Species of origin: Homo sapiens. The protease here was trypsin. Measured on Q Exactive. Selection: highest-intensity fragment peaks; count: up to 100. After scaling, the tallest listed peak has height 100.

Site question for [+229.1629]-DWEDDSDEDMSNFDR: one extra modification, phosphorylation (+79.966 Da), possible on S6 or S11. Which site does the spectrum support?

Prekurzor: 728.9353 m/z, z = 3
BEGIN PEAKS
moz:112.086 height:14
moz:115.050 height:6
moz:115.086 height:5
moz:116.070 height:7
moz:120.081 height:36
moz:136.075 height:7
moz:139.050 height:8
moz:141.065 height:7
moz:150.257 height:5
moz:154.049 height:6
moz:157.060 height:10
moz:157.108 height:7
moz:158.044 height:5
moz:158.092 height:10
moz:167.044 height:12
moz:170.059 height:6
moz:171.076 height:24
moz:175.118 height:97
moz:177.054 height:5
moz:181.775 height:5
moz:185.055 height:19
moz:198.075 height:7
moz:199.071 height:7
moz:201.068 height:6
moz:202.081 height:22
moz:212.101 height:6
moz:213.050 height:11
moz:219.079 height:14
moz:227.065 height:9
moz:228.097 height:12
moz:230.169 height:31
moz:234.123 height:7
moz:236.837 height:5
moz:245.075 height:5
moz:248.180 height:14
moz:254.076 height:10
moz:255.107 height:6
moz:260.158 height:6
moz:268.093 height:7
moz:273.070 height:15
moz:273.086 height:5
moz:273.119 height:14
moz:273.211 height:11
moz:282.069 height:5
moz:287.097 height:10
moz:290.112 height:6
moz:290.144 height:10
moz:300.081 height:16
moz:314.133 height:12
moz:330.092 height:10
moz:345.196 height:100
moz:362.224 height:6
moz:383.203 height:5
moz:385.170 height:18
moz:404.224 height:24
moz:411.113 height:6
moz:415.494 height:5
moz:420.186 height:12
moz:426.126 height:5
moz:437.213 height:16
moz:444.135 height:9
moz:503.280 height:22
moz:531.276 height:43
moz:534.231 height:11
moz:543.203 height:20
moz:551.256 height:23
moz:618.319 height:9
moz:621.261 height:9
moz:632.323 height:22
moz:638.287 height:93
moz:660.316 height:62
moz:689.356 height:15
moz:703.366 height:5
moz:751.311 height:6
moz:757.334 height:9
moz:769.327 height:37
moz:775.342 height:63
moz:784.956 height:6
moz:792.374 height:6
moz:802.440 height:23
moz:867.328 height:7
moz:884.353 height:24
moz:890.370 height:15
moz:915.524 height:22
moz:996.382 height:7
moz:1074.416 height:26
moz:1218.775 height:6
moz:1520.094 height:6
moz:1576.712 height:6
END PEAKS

With the modification on S6 there is a fit to y5 at 638.287, y6 at 769.327 and y7 at 884.353; with it on S11 there is not. S6 is the modified position, so the peptide reads [+229.1629]-DWEDDS[+79.9663]DEDMSNFDR.

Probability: 99%
Fragment annotation: y1 +R 175.118, y2 +D 290.144, y3 +F 437.213, y4 +N 551.256, y5 +S 638.287, y6 +M 769.327, y6(2+) 385.170, y7 +D 884.353, b1 +[+229.1629]-D 345.196, b2 +W 531.276, b3 +E 660.316, b4 +D 775.342, b5 +D 890.370, y1-18 157.108, y1-17 158.092, y2-17 273.119, y3-17 420.186, y4-17 534.231, y5-17 621.261, y6-18 751.311, y7-17 867.328, b4-18 757.334, b7-98 1074.416, a2 503.280, a3 632.323, int. MS-18 201.068, int. SN 202.081, int. MS 219.079, int. ED-18 227.065, int. ED 245.075, imm(R-17) 112.086, imm(F) 120.081, whole tag 230.169